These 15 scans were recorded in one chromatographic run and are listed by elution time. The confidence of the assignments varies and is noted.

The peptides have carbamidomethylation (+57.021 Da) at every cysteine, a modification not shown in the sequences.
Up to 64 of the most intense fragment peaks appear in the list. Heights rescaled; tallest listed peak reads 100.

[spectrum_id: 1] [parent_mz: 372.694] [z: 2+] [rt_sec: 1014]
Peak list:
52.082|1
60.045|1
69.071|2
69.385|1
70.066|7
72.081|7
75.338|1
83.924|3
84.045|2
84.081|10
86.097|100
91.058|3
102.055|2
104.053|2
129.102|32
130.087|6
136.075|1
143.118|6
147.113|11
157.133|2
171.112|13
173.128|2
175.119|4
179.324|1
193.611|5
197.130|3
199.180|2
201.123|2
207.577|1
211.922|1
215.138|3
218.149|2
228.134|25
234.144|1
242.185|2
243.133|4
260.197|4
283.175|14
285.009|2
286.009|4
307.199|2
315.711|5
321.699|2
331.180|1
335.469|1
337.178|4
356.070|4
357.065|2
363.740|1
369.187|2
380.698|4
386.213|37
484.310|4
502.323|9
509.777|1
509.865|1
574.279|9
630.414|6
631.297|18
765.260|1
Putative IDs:
  IGGMPGGR | 70%
Ions assigned: {"70.066": "immonium P", "86.097": "immonium L/I", "104.053": "immonium M", "143.118": "a2", "171.112": "b2", "175.119": "y1", "193.611": "y4++", "228.134": "b3", "369.187": "y4-NH3", "386.213": "y4", "574.279": "y6", "631.297": "y7"}

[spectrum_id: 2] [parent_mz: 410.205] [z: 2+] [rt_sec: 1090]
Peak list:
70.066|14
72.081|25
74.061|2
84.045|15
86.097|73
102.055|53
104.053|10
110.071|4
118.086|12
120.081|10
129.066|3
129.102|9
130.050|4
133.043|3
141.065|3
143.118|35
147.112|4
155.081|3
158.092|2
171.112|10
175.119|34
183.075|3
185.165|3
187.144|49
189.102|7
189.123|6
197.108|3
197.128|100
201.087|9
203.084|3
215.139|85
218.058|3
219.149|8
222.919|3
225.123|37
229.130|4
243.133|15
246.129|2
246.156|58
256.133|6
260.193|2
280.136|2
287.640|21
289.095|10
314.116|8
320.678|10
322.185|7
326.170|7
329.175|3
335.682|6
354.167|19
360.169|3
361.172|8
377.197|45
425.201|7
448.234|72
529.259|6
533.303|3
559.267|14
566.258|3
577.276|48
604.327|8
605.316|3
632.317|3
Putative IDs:
  ELEAMAR | 95%
Mods: none; Bonds covered: 5 of 6; Residues whose order the peaks leave open: E1-L2
Ions assigned: {"84.045": "immonium E-H2O", "86.097": "immonium L/I", "102.055": "a1", "104.053": "immonium M", "158.092": "y1-NH3", "175.119": "y1", "183.075": "EA-H2O internal", "201.087": "EA internal", "203.084": "AM internal", "215.139": "a2", "225.123": "b2-H2O", "229.130": "y2-NH3", "243.133": "b2", "246.156": "y2", "280.136": "y5-H2O++", "354.167": "b3-H2O", "360.169": "y3-NH3", "377.197": "y3", "425.201": "b4-H2O", "448.234": "y4", "559.267": "y5-H2O", "577.276": "y5"}

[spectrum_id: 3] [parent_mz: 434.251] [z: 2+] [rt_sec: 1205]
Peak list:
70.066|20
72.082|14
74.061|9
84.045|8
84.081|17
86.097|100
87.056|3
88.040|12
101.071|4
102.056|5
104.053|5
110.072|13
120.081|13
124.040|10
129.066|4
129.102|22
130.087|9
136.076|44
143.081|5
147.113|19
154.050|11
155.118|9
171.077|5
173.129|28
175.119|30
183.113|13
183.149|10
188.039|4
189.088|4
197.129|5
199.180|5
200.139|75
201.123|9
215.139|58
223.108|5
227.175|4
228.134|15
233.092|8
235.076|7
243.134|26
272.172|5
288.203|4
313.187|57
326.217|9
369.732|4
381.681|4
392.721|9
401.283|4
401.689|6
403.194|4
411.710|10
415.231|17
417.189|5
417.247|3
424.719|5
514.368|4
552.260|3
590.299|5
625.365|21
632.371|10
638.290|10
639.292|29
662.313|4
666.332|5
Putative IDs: no peptide assigned

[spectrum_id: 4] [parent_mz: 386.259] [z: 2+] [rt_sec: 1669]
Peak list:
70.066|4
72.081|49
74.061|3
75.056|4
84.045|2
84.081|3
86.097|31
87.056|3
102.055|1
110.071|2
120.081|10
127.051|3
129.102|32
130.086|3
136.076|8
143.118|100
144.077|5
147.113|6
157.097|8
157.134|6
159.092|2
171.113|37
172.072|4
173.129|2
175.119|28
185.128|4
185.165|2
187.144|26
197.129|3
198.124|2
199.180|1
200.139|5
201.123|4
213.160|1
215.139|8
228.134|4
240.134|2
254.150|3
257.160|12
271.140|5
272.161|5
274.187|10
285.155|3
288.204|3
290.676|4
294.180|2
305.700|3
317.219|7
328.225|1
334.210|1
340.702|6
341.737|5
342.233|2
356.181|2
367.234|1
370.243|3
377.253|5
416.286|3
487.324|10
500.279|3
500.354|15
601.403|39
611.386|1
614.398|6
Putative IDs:
  AVTILVR | 35%
Ions assigned: {"72.081": "immonium V", "74.061": "immonium T", "86.097": "immonium L/I", "143.118": "a2", "171.113": "b2", "173.129": "VT-CO internal", "175.119": "y1", "185.165": "LV-CO internal", "187.144": "TI-CO internal", "197.129": "TI-H2O internal", "201.123": "VT internal", "213.160": "LV internal", "215.139": "TI internal", "254.150": "b3-H2O", "257.160": "y2-NH3", "272.161": "b3", "274.187": "y2", "328.225": "TIL internal", "341.737": "y6-H2O++", "367.234": "b4-H2O", "370.243": "y3-NH3", "377.253": "precursor-H2O++", "500.354": "y4", "601.403": "y5"}

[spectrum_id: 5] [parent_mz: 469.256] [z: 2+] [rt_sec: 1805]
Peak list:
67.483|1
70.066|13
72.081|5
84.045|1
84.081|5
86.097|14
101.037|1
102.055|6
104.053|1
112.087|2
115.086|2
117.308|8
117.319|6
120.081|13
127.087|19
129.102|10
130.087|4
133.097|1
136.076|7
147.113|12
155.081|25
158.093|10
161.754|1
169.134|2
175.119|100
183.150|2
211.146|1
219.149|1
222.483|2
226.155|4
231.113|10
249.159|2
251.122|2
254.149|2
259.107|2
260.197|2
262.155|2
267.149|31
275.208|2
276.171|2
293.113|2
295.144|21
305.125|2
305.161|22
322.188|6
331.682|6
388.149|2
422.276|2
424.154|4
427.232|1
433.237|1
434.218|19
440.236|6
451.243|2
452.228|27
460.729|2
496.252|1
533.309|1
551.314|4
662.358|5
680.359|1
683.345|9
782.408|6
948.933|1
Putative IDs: none found

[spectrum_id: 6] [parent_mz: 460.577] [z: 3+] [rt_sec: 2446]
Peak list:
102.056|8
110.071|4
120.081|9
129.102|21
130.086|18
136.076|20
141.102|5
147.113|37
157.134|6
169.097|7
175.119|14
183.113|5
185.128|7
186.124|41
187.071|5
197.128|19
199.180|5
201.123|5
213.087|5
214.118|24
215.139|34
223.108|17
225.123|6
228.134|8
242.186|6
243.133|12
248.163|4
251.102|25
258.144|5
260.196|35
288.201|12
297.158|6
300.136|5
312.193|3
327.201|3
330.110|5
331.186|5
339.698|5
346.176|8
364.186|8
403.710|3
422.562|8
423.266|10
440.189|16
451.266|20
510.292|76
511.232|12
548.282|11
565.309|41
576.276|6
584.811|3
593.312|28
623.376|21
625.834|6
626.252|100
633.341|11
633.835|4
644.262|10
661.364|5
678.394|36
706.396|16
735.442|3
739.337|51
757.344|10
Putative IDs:
  EGDRADLISYLK | 98%
Mods: none; Bonds covered: 7 of 11; Residues whose order the peaks leave open: D3-D6, S9-Y10
Ions assigned: {"102.056": "a1", "129.102": "y1-H2O", "130.086": "y1-NH3", "136.076": "immonium Y", "147.113": "y1", "183.113": "IS-H2O internal", "187.071": "b2", "201.123": "IS internal", "223.108": "SY-CO internal", "242.186": "y2-H2O", "251.102": "SY internal", "260.196": "y2", "312.193": "y5++", "346.176": "ISY-H2O internal", "364.186": "ISY internal", "440.189": "b4-H2O", "510.292": "y4", "623.376": "y5", "625.834": "y11++", "626.252": "b6-H2O", "644.262": "b6", "739.337": "b7-H2O", "757.344": "b7"}

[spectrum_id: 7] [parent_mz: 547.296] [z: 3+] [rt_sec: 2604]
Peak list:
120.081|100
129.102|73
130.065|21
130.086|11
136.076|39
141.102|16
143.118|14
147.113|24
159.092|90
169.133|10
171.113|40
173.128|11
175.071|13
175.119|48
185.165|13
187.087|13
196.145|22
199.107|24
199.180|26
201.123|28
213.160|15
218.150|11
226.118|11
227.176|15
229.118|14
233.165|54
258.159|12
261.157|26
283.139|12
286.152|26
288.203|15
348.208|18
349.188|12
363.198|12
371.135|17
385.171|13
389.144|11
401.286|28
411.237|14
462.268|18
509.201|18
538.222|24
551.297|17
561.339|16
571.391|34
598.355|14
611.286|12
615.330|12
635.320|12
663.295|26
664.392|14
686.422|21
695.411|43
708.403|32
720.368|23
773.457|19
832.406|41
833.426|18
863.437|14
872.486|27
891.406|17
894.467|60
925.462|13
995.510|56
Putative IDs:
  KPGQPPDFSDGLILR | 90%
Mods: none; Bonds covered: 8 of 14; Residues whose order the peaks leave open: K1-Q4, P5-D7, G11-L12
Ions assigned: {"120.081": "immonium F", "175.119": "y1", "288.203": "y2", "401.286": "y3", "411.237": "b4", "571.391": "y5", "615.330": "y11++", "686.422": "y6", "720.368": "b7", "773.457": "y7"}
Probably co-isolated: IDKFMIDLDGTENK, 3+, precursor 546.94. Ions: y1 147.113, b2 229.118, y2 261.157, b5 635.320, y6 663.295, b7 863.437, y8 891.406

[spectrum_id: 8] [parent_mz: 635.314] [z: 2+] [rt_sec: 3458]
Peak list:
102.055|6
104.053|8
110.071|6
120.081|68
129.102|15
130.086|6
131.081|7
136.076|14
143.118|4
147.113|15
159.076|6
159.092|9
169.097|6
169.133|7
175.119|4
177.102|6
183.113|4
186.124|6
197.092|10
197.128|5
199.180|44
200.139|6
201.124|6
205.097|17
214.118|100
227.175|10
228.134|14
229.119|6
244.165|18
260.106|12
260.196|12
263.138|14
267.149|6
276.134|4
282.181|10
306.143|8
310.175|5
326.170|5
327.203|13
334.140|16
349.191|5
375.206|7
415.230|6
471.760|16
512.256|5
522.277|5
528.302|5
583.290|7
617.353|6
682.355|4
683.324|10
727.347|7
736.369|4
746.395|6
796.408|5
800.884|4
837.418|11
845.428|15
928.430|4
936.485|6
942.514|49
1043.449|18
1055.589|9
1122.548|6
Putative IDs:
  FGEVTDVFMPK | 90%
Mods: none; Bonds covered: 9 of 10; Residues whose order the peaks leave open: D6-V7
Ions assigned: {"102.055": "immonium E", "104.053": "immonium M", "120.081": "immonium F", "129.102": "y1-H2O", "130.086": "y1-NH3", "147.113": "y1", "177.102": "a2", "205.097": "b2", "244.165": "y2", "306.143": "a3", "334.140": "b3", "375.206": "y3", "522.277": "y4", "736.369": "y6", "837.418": "y7", "936.485": "y8", "1122.548": "y10"}

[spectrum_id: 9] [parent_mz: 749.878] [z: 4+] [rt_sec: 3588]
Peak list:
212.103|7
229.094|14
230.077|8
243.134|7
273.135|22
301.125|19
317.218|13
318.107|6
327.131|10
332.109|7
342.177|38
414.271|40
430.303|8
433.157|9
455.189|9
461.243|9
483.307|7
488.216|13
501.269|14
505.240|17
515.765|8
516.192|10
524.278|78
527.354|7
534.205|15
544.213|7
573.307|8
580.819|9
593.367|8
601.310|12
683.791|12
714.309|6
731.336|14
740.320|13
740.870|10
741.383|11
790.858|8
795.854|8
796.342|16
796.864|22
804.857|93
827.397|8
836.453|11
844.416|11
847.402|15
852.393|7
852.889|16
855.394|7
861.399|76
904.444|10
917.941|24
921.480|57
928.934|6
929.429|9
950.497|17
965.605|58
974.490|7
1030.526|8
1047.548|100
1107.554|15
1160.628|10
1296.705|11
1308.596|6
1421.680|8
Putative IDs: no reliable match

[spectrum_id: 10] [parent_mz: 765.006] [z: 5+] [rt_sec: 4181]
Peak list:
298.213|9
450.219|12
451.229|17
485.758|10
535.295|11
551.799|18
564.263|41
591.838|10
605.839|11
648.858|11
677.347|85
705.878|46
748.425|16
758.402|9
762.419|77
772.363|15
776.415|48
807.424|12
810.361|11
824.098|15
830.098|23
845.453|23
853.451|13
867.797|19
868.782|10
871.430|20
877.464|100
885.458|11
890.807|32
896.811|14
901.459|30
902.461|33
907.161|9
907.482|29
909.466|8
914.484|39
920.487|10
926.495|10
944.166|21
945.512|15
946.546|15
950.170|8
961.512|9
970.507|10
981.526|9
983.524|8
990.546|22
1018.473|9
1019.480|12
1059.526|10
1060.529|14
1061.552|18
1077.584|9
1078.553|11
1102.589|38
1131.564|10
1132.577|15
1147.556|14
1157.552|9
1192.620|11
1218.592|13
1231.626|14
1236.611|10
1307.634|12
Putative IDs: unknown

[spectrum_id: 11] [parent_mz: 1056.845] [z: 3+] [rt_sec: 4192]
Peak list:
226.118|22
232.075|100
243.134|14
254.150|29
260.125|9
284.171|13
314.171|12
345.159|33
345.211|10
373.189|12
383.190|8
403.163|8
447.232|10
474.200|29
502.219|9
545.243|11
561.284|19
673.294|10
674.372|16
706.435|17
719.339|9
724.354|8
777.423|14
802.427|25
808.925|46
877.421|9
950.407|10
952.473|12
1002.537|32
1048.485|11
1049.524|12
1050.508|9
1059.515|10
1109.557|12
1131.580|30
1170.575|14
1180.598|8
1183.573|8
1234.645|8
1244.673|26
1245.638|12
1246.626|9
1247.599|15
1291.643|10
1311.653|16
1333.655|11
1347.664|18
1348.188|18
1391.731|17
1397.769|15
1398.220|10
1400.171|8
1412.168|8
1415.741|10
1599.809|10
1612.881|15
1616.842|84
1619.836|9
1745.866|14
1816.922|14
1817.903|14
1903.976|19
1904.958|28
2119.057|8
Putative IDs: unidentified

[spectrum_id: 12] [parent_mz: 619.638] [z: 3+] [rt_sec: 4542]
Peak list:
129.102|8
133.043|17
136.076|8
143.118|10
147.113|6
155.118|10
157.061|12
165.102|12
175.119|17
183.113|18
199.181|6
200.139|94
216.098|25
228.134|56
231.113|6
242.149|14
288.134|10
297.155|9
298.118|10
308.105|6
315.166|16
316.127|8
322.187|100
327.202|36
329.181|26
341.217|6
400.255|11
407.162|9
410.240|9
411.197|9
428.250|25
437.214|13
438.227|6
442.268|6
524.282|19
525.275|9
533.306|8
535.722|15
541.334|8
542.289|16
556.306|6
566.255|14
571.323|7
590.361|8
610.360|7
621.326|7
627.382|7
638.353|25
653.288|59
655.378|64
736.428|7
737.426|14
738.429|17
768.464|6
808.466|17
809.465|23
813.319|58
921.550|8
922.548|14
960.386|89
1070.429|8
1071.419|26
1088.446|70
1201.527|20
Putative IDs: no peptide assigned

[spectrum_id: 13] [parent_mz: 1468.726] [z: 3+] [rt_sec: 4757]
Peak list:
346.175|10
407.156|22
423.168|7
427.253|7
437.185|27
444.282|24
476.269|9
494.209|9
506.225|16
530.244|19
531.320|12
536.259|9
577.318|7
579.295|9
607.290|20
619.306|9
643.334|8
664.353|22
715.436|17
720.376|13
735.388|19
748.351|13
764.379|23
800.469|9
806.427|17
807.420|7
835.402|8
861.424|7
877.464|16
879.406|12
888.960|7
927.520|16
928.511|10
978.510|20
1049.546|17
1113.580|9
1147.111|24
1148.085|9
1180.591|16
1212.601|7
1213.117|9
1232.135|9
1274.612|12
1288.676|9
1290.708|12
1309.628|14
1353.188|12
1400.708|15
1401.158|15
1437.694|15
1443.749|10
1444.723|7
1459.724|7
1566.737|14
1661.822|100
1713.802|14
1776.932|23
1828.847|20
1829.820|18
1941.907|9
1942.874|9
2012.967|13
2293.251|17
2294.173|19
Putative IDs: no reliable match

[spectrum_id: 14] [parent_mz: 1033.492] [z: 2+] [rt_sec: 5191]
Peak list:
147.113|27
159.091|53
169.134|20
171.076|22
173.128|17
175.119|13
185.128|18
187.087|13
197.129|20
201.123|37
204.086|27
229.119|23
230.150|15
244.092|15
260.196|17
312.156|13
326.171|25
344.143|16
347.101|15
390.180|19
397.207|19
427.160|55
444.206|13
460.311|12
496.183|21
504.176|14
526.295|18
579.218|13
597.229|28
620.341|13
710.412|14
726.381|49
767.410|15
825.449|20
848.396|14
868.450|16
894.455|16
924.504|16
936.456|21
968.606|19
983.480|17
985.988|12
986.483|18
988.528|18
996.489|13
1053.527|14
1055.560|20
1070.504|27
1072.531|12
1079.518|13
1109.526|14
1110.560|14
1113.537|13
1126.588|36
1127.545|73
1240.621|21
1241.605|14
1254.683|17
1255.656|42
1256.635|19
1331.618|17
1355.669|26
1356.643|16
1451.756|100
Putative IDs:
  (-17.03)-QEWSTPVEAMVDALHLEK | 90%
Mods: cyclisation to pyroglutamate on the N-terminus; Bonds covered: 10 of 17; Residues whose order the peaks leave open: Q1-W3, S4-T5, P6-V7, A13-L14, H15-E17
Ions assigned: {"147.113": "y1", "159.091": "immonium W", "326.171": "PVE internal", "397.207": "PVEA internal", "427.160": "b3", "496.183": "b4-H2O", "526.295": "y4", "597.229": "b5-H2O", "710.412": "y6", "726.381": "y13++", "825.449": "y7", "924.504": "y8", "1055.560": "y9", "1126.588": "y10", "1255.656": "y11", "1451.756": "y13"}

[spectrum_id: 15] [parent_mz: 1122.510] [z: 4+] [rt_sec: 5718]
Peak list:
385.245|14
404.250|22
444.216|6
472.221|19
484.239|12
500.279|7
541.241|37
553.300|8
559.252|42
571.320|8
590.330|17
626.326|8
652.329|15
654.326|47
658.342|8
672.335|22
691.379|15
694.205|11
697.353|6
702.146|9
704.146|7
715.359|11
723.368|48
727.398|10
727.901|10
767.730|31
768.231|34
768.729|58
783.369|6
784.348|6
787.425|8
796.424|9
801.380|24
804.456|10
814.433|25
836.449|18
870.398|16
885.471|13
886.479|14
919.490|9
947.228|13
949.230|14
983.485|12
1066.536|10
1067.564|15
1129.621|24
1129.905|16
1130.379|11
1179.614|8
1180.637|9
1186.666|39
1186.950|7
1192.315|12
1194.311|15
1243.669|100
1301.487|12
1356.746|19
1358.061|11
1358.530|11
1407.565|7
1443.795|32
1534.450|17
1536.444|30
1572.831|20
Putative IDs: unknown

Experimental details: Source organism: Psylliodes chrysocephalus. Sample conditions: material: whole body, adult females (pool of 4). The protease used was trypsin. Spectra from Q Exactive, fragmentation method HCD.